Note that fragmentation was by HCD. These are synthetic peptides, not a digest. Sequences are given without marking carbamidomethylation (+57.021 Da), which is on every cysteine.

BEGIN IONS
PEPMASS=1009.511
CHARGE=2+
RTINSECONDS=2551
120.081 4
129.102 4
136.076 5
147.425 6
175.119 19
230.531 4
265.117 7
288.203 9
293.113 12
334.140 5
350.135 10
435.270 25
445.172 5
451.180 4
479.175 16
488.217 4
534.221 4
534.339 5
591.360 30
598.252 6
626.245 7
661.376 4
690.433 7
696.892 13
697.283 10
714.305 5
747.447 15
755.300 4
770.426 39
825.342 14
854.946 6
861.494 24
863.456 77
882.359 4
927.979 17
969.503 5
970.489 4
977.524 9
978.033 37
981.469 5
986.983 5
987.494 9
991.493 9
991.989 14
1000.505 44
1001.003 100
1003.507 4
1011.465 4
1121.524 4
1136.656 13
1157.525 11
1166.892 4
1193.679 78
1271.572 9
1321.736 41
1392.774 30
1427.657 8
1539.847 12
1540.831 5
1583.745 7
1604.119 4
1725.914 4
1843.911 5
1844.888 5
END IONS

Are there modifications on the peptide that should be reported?
No, nothing to report.

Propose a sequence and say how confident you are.
YEGEFAQGKFNGVGVFIR (0.99)

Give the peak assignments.
175.119 y1 +R, 288.203 y2 +I, 435.270 y3 +F, 534.339 y4 +V, 591.360 y5 +G, 690.433 y6 +V, 747.447 y7 +G, 861.494 y8 +N, 1136.656 y10 +KF, 1193.679 y11 +G, 1321.736 y12 +Q, 661.376 y12 2+, 1392.774 y13 +A, 696.892 y13 2+, 1539.847 y14 +F, 770.426 y14 2+, 1725.914 y16 +GE, 863.456 y16 2+, 927.979 y17 2+ +E, 293.113 b2 +YE, 350.135 b3 +G, 479.175 b4 +E, 626.245 b5 +F, 697.283 b6 +A, 825.342 b7 +Q, 882.359 b8 +G, 1157.525 b10 +KF, 1271.572 b11 +N, 1427.657 b13 +GV, 1583.745 b15 +GV, 1843.911 b17 +FI, 854.946 y16-NH3 2+, 265.117 a2, 451.180 a4, 598.252 a5, 1000.505 p-H2O 2+, 1001.003 p-NH3 2+, 334.140 internal GEF, 120.081 imm(F), 136.076 imm(Y)

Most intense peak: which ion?
m/z 1001.003 = p-NH3 2+; the whole peptide after loss of ammonia.

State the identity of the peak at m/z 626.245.
The signal at m/z 626.245 is annotated b5: the first 5 residues (YEGEF), charge 1+.